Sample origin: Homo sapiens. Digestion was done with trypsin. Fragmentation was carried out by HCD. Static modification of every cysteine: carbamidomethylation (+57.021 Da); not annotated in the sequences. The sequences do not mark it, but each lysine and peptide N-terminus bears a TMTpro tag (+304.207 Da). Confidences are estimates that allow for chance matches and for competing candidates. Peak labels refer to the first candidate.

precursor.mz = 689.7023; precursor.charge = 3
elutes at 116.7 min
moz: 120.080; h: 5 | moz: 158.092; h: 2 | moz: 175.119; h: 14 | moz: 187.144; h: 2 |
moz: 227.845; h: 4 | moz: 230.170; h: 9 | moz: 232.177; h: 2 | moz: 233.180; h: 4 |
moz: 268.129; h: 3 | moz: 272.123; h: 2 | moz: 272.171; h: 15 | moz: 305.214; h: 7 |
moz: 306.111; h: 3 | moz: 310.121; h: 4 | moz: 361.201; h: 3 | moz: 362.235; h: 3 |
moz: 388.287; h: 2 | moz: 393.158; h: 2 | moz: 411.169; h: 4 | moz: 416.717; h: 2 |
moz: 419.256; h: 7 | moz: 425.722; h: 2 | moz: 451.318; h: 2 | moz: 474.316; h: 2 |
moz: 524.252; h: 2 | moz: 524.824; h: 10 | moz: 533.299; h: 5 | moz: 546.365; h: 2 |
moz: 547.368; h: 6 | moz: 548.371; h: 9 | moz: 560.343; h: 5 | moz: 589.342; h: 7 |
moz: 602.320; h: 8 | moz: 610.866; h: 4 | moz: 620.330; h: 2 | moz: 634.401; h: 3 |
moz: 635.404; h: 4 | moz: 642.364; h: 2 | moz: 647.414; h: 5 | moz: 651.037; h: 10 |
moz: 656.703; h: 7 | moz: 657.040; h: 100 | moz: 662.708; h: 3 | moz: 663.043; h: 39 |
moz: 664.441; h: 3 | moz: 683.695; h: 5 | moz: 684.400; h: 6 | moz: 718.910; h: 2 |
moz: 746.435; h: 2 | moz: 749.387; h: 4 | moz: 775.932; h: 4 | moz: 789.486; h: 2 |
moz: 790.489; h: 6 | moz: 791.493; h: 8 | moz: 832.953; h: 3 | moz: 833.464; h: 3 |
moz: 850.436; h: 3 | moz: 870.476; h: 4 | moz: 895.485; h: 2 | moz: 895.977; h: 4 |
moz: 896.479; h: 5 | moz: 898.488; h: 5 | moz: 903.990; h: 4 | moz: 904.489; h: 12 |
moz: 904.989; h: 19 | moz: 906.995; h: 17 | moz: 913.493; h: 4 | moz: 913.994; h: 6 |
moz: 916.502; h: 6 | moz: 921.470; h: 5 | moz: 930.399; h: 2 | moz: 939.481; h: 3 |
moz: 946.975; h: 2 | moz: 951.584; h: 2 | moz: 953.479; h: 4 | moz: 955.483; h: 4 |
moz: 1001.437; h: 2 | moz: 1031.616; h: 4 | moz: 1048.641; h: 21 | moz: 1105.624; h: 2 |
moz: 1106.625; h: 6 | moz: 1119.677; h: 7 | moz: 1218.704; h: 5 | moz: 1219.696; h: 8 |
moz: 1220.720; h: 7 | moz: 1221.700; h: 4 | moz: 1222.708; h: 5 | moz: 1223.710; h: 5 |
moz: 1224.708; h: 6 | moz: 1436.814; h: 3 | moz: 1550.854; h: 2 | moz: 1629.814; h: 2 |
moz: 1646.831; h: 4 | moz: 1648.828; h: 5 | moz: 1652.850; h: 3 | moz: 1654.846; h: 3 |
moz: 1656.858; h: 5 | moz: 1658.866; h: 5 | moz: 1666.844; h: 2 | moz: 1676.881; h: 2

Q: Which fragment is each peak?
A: 120.080 -> immonium F; 158.092 -> y1-NH3; 175.119 -> y1; 305.214 -> whole tag; 419.256 -> b1; 524.824 -> y7 2+; 533.299 -> b2; 560.343 -> y8 2+; 602.320 -> b3-H3PO4; 610.866 -> y9 2+; 647.414 -> y3-NH3; 657.040 -> precursor-H3PO4 3+; 664.441 -> y3; 683.695 -> precursor-H2O 3+; 684.400 -> y10 2+; 718.910 -> y11-H3PO4 2+; 749.387 -> b4-H3PO4; 775.932 -> y12-H3PO4 2+; 850.436 -> b5-H3PO4; 921.470 -> b6-H3PO4; 930.399 -> b5-H2O; 951.584 -> y6; 1001.437 -> b6-H2O; 1031.616 -> y7-NH3; 1048.641 -> y7; 1119.677 -> y8; 1220.720 -> y9; 1436.814 -> y11-H3PO4; 1550.854 -> y12-H3PO4; 1648.828 -> y12

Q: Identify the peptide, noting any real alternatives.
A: NNS(ph)FTAPSTVGKR, probability 99%

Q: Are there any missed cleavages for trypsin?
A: 1, C-terminal to K12.

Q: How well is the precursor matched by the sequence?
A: Theory gives m/z 689.7008; the error is then +2.1 ppm.

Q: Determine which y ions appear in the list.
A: y1, y3, y6, y7, y8, y9, y10 and y12.